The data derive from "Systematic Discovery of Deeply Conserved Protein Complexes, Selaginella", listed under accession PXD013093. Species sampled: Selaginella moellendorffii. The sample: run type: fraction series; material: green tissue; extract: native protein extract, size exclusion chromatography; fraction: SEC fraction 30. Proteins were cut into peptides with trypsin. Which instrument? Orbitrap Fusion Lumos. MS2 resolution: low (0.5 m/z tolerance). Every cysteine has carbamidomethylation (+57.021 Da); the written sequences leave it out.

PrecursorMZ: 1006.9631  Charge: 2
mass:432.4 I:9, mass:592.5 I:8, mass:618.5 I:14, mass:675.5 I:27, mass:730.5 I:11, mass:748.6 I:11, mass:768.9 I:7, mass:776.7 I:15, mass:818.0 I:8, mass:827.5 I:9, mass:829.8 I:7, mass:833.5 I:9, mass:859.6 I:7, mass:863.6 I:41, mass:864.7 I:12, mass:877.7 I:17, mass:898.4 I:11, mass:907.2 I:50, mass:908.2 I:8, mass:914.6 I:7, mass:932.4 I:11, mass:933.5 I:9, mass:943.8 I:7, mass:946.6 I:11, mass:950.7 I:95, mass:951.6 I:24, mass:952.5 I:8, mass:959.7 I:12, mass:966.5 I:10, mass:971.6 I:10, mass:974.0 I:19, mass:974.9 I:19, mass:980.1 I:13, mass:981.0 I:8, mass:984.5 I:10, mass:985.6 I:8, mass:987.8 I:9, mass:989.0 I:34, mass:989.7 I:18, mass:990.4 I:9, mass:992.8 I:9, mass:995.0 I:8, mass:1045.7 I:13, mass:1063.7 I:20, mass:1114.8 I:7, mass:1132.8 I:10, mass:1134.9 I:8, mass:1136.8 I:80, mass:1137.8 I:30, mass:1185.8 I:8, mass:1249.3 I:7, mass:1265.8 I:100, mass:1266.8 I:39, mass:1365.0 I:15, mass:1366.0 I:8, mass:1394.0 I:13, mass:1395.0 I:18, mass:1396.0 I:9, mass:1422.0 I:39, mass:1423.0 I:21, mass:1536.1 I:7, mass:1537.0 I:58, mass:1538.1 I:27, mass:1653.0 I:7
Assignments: {"618.5": "y6", "675.5": "y7", "776.7": "y8", "863.6": "y9", "950.7": "y10", "1136.8": "y11", "1265.8": "y12", "1365.0": "y13", "1422.0": "y14", "1537.0": "y15", "833.5": "y16(2+)", "907.2": "y17(2+)", "592.5": "b5", "748.6": "b7", "877.7": "b8", "1063.7": "b9", "1653.0": "b16", "730.5": "b7-18", "859.6": "b8-18", "1045.7": "b9-18", "432.4": "y4 or y9(2+)", "864.7": "y9+i", "951.6": "y10+i", "1137.8": "y11+i", "1266.8": "y12+i", "1366.0": "y13+i", "1423.0": "y14+i", "1538.1": "y15+i"}
Proposed peptide: ISFEN[Deamidated]GVEWSSTGGEASVR [95%]
Modifications: deamidation on N5; Chemical formula: C86H129N23O33; Calculated mass: 2011.9123 Da; Error: -0.3 ppm; Intensity explained: 68%; Backbone bonds with an ion: 13 of 18; Precursor neutral mass: 2011.912 Da